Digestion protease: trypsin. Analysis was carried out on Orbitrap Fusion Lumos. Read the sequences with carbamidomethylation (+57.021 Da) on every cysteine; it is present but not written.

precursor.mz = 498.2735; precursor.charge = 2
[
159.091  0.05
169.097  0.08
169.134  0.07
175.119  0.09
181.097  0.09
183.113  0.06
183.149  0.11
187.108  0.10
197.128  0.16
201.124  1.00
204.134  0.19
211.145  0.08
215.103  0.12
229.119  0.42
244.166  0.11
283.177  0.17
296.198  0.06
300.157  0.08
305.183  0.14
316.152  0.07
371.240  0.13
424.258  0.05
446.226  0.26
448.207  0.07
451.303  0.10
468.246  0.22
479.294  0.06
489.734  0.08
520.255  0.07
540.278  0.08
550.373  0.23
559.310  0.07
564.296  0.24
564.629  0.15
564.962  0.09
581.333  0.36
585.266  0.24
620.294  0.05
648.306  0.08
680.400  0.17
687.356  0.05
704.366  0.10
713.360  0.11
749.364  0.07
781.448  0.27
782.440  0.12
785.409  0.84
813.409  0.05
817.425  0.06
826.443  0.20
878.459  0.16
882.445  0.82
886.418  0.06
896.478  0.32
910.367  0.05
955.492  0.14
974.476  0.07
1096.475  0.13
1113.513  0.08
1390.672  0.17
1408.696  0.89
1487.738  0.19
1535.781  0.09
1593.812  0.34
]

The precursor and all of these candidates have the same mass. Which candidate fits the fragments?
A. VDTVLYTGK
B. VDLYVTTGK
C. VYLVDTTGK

A, sequence VDTVLYTGK. Matched b and y ions: 9 for A, 5 for B and 3 for C.

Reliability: 99%
Fragment annotation:
581.333  y5
896.478  y8
781.448  y7
468.246  y4
204.134  y2
680.400  y6
878.459  y8-18
305.183  y3
215.103  b2
187.108  a2
316.152  b3